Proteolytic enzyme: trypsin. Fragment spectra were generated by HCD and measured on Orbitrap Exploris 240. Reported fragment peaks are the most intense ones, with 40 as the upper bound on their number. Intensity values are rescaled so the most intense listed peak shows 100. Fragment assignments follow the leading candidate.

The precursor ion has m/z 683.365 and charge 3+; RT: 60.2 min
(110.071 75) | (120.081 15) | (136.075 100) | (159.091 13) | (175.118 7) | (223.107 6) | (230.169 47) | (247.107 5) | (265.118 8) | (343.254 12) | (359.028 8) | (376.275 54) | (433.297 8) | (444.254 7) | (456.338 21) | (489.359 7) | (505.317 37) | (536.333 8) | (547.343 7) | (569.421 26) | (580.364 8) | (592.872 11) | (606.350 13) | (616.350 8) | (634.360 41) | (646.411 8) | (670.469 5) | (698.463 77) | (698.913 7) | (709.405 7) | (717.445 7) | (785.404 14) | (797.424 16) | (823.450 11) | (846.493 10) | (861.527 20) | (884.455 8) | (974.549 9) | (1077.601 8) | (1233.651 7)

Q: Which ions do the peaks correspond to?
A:
* 376.275 = y1
* 505.317 = y2
* 634.360 = y3
* 797.424 = y4
* 884.455 = y5
* 343.254 = b1
* 456.338 = b2
* 569.421 = b3
* 698.463 = b4
* 861.527 = b5
* 1077.601 = b7
* 616.350 = y3-H2O
* 1233.651 = b9-H2O
* 670.469 = a4
* 247.107 = internal YT-H2O
* 265.118 = internal YT
* 136.075 = imm. Y
* 230.169 = intact tag

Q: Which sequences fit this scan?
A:
1. (+229.16)-LLLEYTDSSYEEK(+229.16): 0.99

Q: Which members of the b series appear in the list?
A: b1, b2, b3, b4, b5 and b7.